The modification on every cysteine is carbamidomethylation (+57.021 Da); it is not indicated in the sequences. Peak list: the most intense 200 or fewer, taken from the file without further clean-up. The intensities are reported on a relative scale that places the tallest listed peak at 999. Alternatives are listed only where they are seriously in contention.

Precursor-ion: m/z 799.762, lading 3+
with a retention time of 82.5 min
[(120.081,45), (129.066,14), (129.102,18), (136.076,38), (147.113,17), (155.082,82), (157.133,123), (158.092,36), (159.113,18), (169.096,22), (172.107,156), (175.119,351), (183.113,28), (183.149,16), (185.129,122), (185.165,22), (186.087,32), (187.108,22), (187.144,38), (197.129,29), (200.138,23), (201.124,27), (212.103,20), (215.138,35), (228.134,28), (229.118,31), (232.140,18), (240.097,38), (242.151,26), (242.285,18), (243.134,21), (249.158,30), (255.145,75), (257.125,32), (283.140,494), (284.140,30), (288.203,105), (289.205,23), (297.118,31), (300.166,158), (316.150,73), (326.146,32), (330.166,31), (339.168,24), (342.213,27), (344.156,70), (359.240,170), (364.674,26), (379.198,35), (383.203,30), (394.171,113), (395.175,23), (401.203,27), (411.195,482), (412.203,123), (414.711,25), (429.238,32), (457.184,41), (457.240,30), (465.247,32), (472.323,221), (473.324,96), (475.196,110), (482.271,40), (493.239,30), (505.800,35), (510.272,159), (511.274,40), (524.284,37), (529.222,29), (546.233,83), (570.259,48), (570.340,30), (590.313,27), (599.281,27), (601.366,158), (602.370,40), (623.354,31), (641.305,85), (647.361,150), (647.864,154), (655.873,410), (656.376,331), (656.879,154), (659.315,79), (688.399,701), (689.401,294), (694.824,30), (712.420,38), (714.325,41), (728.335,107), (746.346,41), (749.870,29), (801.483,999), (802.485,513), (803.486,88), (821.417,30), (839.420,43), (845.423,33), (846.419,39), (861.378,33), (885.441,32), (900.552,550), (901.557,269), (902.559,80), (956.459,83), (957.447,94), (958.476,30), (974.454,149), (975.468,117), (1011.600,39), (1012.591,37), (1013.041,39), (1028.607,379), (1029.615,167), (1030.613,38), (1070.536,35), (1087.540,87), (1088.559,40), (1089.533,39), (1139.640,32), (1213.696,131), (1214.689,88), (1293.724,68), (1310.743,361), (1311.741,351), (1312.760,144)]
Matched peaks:
AG internal: 129.07
PG internal: 155.08
a2: 157.13
y1-NH3: 158.09
SV-CO internal: 159.11
SV-H2O internal: 169.10
y1: 175.12
LS-H2O internal: 183.11
b2: 185.13
GQ internal: 186.09
SV internal: 187.11
QV-CO internal: 200.14
LS internal: 201.12
EL-CO internal: 215.14
QV internal: 228.13
VE internal: 229.12
b3: 242.15
EL internal: 243.13
QQ internal: 257.13
PGQ internal: 283.14
PGQ internal M+1: 284.14
y2: 288.20
y2 M+1: 289.21
SVE internal: 316.15
LSE internal: 330.17
y3-NH3: 342.21
y3: 359.24
SELA internal: 401.20
PGQQ internal: 411.20
PGQQ internal M+1: 412.20
SVEL internal: 429.24
b6: 457.24
y4: 472.32
y4 M+1: 473.32
y9-H2O^2: 505.80
PGQQV internal: 510.27
PGQQV internal M+1: 511.27
y5: 601.37
y5 M+1: 602.37
PGQQVL internal: 623.35
b8-H2O: 641.31
y12-NH3^2: 647.36
y12-NH3^2 M+1: 647.86
y12^2: 655.87
y12^2 M+1: 656.38
y12^2 M+2: 656.88
b8: 659.32
y6: 688.40
y6 M+1: 689.40
y13^2: 712.42
b9-H2O: 728.34
b9: 746.35
y7: 801.48
y7 M+1: 802.49
y7 M+2: 803.49
b10: 845.42
y8: 900.55
y8 M+1: 901.56
y8 M+2: 902.56
b11-H2O: 956.46
b11-H2O M+1: 957.45
b11: 974.45
b11 M+1: 975.47
y9: 1028.61
y9 M+1: 1029.62
y9 M+2: 1030.61
b12: 1087.54
b12 M+1: 1088.56
y10-NH3: 1139.64
y11: 1213.70
y11 M+1: 1214.69
y12-NH3: 1293.72
y12: 1310.74
y12 M+1: 1311.74
y12 M+2: 1312.76
Putative IDs:
1. IAGSGAMASVELPGQQVLSELAIR (99%)
Mods: none
Calculated monoisotopic mass: 2396.2733 Da

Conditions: In terms of species, the sample is from Mycobacterium tuberculosis TBR27. Recorded for this sample: material: inner membrane domain fraction; medium: Middlebrook 7H9 with OADC. The sample was digested using trypsin. These spectra were measured on Q Exactive.